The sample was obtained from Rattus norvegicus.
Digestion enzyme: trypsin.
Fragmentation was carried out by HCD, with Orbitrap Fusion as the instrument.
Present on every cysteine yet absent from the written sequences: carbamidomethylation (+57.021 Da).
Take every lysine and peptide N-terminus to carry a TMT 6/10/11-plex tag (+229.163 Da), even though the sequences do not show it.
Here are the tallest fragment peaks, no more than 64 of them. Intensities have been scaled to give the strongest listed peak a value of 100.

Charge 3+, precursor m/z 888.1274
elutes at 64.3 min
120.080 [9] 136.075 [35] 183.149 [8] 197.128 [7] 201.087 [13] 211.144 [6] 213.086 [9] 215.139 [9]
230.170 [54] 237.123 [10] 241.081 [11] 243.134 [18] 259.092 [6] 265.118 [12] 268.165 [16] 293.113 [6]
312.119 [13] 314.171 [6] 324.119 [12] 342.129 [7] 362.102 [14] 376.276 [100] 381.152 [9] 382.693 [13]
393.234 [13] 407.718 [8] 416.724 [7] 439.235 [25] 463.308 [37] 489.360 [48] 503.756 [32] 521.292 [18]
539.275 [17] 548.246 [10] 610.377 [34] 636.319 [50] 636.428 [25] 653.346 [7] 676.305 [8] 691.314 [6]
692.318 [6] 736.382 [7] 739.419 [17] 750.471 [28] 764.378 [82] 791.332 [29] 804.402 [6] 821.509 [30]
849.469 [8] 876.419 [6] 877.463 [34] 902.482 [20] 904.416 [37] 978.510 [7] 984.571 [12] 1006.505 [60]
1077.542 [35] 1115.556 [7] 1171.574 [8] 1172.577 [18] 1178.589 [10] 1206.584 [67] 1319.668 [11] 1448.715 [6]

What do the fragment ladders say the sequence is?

The precursor is at m/z 888.1274, its charge is 3+, and its neutral mass is 2661.360 Da.

Beginning at water plus a proton (19.018), read the y ions from the C-terminus:
y1 376.276: +357.258 = K(+229.16)
y2 489.360: +113.084 = L/I
y3 636.428: +147.068 = F
y4 750.471: +114.043 = N
y5 821.509: +71.038 = A
y6 984.571: +163.062 = Y
Whole peptide (MH+) minus the last y ion: 1677.80 = a gap that this step does not resolve

b series, read from the N-terminus, beginning at a proton (1.007):
b1 393.234: +392.227 = Y with the terminal +229.16
b2 521.292: +128.058 = Q
b3 636.319: +115.027 = D
b4 764.378: +128.059 = Q
b5 877.463: +113.085 = L/I
b6 1006.505: +129.042 = E
b7 1077.542: +71.037 = A
b8 1206.584: +129.042 = E
b9 1319.668: +113.084 = L/I
b10 1448.715: +129.047 = E

Given the precursor mass, the b ion at 1448.715 and the y ion at 984.571 break bonds that are 230.09 apart: a gap that may be E + T, or M + V (this step gives no order)

Combined: YQDQLEAELE(230.09 Da)YANFLK. These steps give only the mass of each gap. L is written for L/I.

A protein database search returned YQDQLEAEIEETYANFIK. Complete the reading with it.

ET weighs 230.090, for the gap of 230.09.
Total: 2661.358 Da calculated, 2661.360 Da from the precursor.

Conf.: 99%
Peaks accounted for: y1 376.276, y2 489.360, y3 636.428, y4 750.471, y5 821.509, y6 984.571, b1 393.234, b2 521.292, b3 636.319, b4 764.378, b5 877.463, b6 1006.505, b7 1077.542, b8 1206.584, b9 1319.668, b10 1448.715, a4 736.382, a5 849.469, a6 978.510, a8 1178.589, int(EA) 201.087, int(LE-CO) 215.139, int(TY-CO) 237.123, int(EE-H2O) 241.081, int(LE) 243.134, int(EE) 259.092, int(TY) 265.118, int(LEA) 314.171, imm(F) 120.080, imm(Y) 136.075, whole tag 230.170